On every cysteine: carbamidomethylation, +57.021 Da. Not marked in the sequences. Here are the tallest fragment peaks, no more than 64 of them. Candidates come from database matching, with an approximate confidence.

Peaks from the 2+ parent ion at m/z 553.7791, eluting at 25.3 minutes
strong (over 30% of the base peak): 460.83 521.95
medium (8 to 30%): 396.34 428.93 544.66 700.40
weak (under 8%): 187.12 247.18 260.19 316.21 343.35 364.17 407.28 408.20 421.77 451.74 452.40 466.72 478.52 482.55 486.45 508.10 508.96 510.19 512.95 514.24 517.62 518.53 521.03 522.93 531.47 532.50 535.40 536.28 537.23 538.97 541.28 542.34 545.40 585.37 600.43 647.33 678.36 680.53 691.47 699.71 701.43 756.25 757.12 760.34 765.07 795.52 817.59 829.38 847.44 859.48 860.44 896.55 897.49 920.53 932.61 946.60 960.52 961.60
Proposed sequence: ADEIRDM(ox)LK 99%
Mods: oxidation on M7
Chemical formula: C45H79N13O17S
Precursor mass error: -0.1 ppm
Intensity explained: 34%
Cleavages seen: 7 of 8
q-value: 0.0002
Organism: Staphylococcus aureus
Residues whose order the peaks leave open: A1-D2
Assigned peaks: y3 407.28, y5 678.36, y6²⁺ 396.34, y7 920.53, y7²⁺ 460.83, b5 585.37, b6 700.40, b7 847.44, b8 960.52, precursor-H2O²⁺ 544.66, y3 M+1 408.20, b6 M+1 701.43, b8 M+1 961.60

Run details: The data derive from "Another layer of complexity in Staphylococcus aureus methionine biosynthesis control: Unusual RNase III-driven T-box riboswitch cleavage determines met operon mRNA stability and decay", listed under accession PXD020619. The sample derives from Staphylococcus aureus subsp. aureus str. Newman. Conditions of this sample: strain: Newman; material: cells; medium: chemically defined medium without methionine; treatment: methionine addition after methionine deprivation; dose: 10 mM methionine; time: 60 min after methionine addition; method: Orbitrap Elite, label-free. Protein cleavage by trypsin. Fragmentation | CID. Fragments were measured at unit resolution, so match them within 0.5 m/z.